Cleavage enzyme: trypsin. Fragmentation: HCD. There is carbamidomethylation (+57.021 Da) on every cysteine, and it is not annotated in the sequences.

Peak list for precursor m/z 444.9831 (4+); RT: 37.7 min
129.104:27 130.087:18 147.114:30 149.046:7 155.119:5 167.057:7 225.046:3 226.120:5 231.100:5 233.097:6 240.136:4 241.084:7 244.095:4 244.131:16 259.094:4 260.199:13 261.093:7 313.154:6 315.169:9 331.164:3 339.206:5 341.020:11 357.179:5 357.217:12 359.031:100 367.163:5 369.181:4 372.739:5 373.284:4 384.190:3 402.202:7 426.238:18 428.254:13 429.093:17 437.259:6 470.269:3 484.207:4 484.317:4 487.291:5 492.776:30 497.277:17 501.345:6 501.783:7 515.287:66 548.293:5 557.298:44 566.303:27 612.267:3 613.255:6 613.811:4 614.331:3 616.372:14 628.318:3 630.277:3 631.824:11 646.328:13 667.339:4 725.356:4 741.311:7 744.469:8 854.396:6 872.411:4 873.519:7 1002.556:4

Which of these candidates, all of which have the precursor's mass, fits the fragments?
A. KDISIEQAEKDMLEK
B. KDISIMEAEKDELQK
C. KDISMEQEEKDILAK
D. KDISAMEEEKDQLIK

D; KDISAMEEEKDQLIK.

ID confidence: 99%
Fragment ions: b5 515.29, y9-18(2+) 557.30, y1 147.11, y8-18(2+) 492.78, y1-18 129.10, y9(2+) 566.30, b4-18 426.24, y1-17 130.09, b5-18 497.28, b2 244.13, y5 616.37, y7-18(2+) 428.25, y2 260.20, b6 646.33, b3 357.22, y10(2+) 631.82, y6 744.47, y7 873.52, internal ME 261.09, internal EE-18 241.08, y8(2+) 501.78, y4 501.35, y7(2+) 437.26, internal ME-28 233.10, a5 487.29, internal DQL 357.18, internal EE-28 231.10, b2-18 226.12, y6(2+) 372.74, b3-18 339.21, y3 373.28, internal EE 259.09, internal DQ 244.10, y8 1002.56, y4-17 484.32, y11(2+) 667.34, b11-17(2+) 630.28, b6-18 628.32, internal DQLI 470.27